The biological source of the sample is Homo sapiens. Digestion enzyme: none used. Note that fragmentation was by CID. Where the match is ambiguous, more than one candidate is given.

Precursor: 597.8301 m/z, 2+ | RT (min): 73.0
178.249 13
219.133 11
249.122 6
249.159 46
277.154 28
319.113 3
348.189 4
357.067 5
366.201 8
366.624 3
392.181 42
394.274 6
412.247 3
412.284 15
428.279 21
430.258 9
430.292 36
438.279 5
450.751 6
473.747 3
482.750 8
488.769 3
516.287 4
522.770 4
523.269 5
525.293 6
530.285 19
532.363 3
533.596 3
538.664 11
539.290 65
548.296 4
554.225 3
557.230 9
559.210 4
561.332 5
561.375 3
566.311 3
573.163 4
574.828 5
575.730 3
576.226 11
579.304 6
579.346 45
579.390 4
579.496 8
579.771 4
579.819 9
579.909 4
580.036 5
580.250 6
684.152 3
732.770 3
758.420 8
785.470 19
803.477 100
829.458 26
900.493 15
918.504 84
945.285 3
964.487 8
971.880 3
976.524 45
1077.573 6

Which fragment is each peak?
219.13 [y2+ +TV] | 366.20 [y3+ +F] | 803.48 [y7+] | 918.50 [y8+ +D] | 277.15 [b2+ +YL] | 392.18 [b3+ +D] | 758.42 [b6+ +PRL] | 829.46 [b7+ +A] | 976.52 [b8+ +F] | 488.77 [b8++] | 1077.57 [b9+ +T] | 539.29 [b9++] | 348.19 [y3-H2O+] | 785.47 [y7-H2O+] | 900.49 [y8-H2O+] | 450.75 [y8-H2O++] | 530.29 [b9-H2O++] | 249.16 [a2+] | 249.12 [int. FT] | 438.28 [int. PRLA]

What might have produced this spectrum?
YLDPRLAFTV, probability 99%

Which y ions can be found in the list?
y2, y3, y7 and y8.

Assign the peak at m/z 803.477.
For m/z 803.477, the assignment is y7+: the last 7 residues (PRLAFTV), charge 1+.